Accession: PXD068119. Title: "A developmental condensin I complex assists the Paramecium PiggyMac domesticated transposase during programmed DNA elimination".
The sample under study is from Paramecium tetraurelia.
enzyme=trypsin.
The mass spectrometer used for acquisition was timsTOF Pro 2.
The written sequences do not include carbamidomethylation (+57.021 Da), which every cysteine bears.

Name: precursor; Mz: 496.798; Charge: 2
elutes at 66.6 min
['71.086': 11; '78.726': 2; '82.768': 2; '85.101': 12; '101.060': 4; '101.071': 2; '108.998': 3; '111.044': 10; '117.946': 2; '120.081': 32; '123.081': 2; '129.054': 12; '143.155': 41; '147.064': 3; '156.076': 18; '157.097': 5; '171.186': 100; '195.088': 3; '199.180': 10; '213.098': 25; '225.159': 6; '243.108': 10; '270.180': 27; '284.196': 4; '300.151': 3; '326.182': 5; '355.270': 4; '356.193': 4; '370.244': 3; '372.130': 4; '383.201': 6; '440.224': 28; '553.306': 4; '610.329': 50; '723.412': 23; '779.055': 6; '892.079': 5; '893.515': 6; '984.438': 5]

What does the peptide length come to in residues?
Number of residues: 11.

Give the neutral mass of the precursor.
In daltons, 991.581, from (m/z − 1.00728) × 2.

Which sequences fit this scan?
VGILGIGGLGH (confidence 99%)

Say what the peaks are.
156.08 is y1; 213.10 is y2; 326.18 is y3; 383.20 is y4; 440.22 is y5; 553.31 is y6; 610.33 is y7; 723.41 is y8; 893.52 is y10; 157.10 is b2; 270.18 is b3; 195.09 is y2-H2O; 284.20 is internal-GIL

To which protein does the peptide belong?
Enoyl reductase (ER) domain-containing protein (GSPATT00010437001, A0CTT6), residues 187 to 197; it is shared, with other genes numbering 1.

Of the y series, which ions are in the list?
y1, y2, y3, y4, y5, y6, y7, y8 and y10.

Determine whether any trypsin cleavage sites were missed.
The peptide contains none.

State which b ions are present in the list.
b2 and b3.